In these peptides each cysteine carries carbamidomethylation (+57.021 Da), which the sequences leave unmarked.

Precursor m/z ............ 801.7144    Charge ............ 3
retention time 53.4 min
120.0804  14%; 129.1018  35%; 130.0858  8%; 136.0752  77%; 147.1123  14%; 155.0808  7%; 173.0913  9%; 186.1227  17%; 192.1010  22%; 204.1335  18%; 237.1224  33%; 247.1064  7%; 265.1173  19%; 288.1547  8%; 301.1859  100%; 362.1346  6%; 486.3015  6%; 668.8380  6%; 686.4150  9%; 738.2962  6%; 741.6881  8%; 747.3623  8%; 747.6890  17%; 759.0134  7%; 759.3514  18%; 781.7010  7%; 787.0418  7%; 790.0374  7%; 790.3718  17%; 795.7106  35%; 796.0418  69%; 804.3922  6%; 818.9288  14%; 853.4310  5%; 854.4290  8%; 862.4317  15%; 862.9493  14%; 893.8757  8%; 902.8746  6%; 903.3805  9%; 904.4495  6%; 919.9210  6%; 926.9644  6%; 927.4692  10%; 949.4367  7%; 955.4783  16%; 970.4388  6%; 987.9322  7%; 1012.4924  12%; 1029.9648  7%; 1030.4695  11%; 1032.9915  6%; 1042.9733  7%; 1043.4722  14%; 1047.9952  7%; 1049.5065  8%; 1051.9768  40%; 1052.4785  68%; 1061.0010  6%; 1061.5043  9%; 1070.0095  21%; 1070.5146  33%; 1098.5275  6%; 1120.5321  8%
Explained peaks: none
Top candidate: unidentified

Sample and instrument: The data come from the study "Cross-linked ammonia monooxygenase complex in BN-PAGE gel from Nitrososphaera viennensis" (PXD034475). The sample was sourced from Nitrososphaera viennensis EN76. Sample conditions: strain: EN76; material: membrane protein complex (ammonia monooxygenase band); treatment: DSSO cross-linking; medium: freshwater medium with ammonium chloride and pyruvate, continuous culture; extract: DDM membrane extract, BN-PAGE band 7. Proteins were cut into peptides with trypsin. The instrument was Q Exactive HF, and the fragmentation method was HCD.